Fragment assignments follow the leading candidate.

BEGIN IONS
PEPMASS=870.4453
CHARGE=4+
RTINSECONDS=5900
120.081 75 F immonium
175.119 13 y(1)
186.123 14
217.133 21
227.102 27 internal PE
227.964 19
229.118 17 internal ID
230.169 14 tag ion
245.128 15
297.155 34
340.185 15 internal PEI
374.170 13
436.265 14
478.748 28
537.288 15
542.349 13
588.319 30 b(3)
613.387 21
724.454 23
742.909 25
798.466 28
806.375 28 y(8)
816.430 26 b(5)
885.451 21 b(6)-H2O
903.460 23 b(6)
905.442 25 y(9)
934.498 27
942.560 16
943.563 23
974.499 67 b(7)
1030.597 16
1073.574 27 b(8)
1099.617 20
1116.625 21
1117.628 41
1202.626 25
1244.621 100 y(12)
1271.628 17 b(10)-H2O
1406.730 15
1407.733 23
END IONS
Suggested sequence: (+229.16)-QTEIDSAVESLANSSFINVPEIVNQSGTSGR (confidence 90%)
Molecular formula: C144[13C]4H241N40[15N]O55; Theoretical neutral mass: 3477.7426 Da; Backbone bonds with an ion: 9 of 30; Order not shown by the fragments: Q1-E3, I4-D5, E9-V19, P20-I22, N24-G30

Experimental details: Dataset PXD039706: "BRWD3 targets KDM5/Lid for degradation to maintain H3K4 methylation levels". Species: Drosophila melanogaster. Sample details: material: embryos; time: 18-24 h after egg laying; extract: anti-HA immunoprecipitation; mixed conditions: BRWD3-HA IP and Oregon-R control IP, 3 replicates each. Protein digestion was performed with trypsin. Setup: Orbitrap Fusion, HCD.